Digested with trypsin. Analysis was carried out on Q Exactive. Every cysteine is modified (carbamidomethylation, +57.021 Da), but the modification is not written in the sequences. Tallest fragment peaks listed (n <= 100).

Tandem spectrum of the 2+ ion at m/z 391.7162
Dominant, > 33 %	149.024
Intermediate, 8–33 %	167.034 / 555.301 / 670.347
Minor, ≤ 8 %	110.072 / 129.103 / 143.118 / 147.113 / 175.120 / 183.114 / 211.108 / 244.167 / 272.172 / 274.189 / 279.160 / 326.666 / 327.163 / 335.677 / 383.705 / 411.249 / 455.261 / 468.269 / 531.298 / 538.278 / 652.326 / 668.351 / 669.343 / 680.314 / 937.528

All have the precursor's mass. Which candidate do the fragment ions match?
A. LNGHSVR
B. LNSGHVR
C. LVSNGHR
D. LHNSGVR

LNSGHVR, labeled B.

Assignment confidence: 0.99
Interpreted peaks:
mz,ion
175.120,y1
274.189,y2
411.249,y3
468.269,y4
555.301,y5
669.343,y6
538.278,y5-NH3
326.666,y6-NH3²⁺
211.108,b2-NH3
110.072,imm H